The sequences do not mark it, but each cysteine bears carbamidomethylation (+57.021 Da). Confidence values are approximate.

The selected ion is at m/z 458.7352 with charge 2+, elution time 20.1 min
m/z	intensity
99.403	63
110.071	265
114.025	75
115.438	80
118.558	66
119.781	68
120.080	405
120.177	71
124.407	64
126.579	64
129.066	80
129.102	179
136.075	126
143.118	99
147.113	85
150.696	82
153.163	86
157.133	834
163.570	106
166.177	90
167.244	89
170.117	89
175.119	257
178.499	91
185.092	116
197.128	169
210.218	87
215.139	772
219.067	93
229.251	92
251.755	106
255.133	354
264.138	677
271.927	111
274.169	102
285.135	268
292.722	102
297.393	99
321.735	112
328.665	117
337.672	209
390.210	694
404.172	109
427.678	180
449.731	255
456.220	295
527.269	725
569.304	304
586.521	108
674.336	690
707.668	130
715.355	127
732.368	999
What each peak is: 175.119 is y1 | 674.336 is y5 | 337.672 is y5^2+ | 390.210 is b3 | 527.269 is b4 | 264.138 is b4^2+ | 328.665 is y5-H2O^2+ | 255.133 is b4-H2O^2+ | 215.139 is a2 | 449.731 is prec-H2O^2+ | 285.135 is FH internal | 110.071 is immonium H | 120.080 is immonium F
Top hit: EIFHTNR (confidence 80%)
Observed mass: 915.456 Da

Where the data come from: Organism(s): Flavobacterium johnsoniae UW101. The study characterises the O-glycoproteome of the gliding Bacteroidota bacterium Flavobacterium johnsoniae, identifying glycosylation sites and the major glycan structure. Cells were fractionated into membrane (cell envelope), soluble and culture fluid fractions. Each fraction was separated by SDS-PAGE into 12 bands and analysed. Experimental condition: strain: UW101; extract: SDS-PAGE gel bands, trypsin digest. Digest: trypsin. Acquisition was done on Orbitrap Fusion Lumos.